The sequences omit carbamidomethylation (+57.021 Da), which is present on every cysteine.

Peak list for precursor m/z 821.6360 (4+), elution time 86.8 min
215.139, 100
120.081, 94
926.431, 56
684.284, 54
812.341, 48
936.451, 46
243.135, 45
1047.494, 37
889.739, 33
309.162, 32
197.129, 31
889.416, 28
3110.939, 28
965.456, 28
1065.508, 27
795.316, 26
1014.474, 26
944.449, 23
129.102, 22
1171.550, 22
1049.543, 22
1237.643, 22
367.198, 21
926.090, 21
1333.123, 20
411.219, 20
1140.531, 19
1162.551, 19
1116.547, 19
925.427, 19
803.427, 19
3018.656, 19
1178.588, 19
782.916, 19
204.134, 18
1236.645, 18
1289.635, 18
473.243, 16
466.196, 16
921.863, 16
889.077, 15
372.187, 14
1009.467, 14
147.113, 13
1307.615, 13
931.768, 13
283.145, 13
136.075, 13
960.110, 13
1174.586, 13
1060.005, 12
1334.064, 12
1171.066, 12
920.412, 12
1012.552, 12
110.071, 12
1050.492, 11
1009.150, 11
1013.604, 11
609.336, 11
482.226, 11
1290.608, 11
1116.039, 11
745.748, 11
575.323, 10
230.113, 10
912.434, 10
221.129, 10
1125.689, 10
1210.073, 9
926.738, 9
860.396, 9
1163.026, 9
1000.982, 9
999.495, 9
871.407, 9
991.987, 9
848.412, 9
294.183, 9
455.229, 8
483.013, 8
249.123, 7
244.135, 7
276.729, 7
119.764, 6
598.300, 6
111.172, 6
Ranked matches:
  ELFTQSCADLDKWLHGLESQIQSDDYGK - 0.99
Modified residues: only the fixed ones
Elemental formula: C143H215N37O50S
Theoretical neutral mass: 3282.5139 Da
Matched intensity: 47%
Backbone bonds with an ion: 15 of 27
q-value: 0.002
From protein: Spectrin beta chain, non-erythrocytic 1 (Sptbn1, Q62261)
Measured neutral mass: 3282.515 Da
Interpreted peaks:
147.113 y1
204.134 y2
367.198 y3
482.226 y4
684.284 y6
812.341 y7
925.427 y8
1140.531 y10
1060.005 y18 2+
1116.547 y19 2+
1333.123 y23 2+
889.077 y23 3+
931.768 y24 3+
965.456 y25 3+
1014.474 y26 3+
243.135 b2
1116.039 b19 2+
129.102 y1-H2O
795.316 y7-NH3
372.187 b3-H2O
473.243 b4-H2O
1171.066 b20-H2O 2+
1171.550 b20-NH3 2+
215.139 a2
221.129 FT-CO internal
230.113 TQ internal
249.123 FT internal
110.071 immonium H
120.081 immonium F
136.075 immonium Y
889.416 y23 3+ isotope

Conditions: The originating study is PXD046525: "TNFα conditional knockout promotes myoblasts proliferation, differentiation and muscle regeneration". Sample source (organism): Mus musculus. Conditions of this sample: material: primary myoblasts; genotype: floxed control (Tnf flox); time: 2 days differentiation; extract: nuclear protein fraction. Proteolysis was carried out with trypsin. Instrument: Orbitrap Exploris 480, HCD.